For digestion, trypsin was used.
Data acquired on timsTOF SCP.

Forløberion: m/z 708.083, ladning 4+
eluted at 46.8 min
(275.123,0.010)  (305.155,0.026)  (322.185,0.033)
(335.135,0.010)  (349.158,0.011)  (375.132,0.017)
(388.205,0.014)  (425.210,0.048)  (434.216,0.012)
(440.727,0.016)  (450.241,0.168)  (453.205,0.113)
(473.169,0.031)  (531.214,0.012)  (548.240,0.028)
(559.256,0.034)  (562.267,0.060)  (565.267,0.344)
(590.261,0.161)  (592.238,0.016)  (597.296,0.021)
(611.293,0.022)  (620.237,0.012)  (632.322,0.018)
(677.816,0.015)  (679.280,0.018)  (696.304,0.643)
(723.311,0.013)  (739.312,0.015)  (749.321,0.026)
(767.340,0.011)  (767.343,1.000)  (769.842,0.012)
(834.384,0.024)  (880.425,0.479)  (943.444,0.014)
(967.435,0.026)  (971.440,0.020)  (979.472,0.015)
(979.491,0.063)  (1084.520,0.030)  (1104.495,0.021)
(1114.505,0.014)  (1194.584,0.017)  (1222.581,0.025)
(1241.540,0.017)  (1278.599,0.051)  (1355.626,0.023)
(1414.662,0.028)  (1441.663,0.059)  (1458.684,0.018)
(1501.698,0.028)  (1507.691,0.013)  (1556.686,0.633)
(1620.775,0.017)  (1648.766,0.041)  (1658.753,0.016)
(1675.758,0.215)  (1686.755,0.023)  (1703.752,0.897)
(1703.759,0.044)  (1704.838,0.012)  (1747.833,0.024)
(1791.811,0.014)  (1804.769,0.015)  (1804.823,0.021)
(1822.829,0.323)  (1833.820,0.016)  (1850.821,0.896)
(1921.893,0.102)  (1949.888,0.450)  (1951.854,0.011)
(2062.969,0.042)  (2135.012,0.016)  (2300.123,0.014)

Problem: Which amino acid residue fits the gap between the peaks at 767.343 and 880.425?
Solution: gap=113.082; residue=leucine or isoleucine (L/I); residue mass=113.084

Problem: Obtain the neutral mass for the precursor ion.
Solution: The calculation (m/z − 1.00728) × 4 returns 2828.303 Da.

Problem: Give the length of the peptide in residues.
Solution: 23 residues.

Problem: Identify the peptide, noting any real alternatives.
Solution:
#1 SDLHHPFHLHGYDFFVIAMDQFR 0.99

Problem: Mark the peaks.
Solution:
767.343: y6
1850.821: b15
696.304: y5
1556.686: b13
880.425: y7
1949.888: b16
565.267: y4
1822.829: a15
1675.758: a14
450.241: y3
590.261: b5
453.205: b4
1921.893: a16
979.491: y8
562.267: a5
1441.663: b12
1278.599: b11
425.210: a4
1703.759: b14
2062.969: b17
322.185: y2
1084.520: b9
548.240: y4-NH3
305.155: y2-NH3
834.384: b7
611.293: b10++
971.440: b8
632.322: int(PFHLH)
679.280: y5-NH3
375.132: int(MDQ)
943.444: a8
388.205: int(LHH)
769.842: b13-H2O++
275.123: int(HH)

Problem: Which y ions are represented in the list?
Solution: y2, y3, y4, y5, y6, y7 and y8.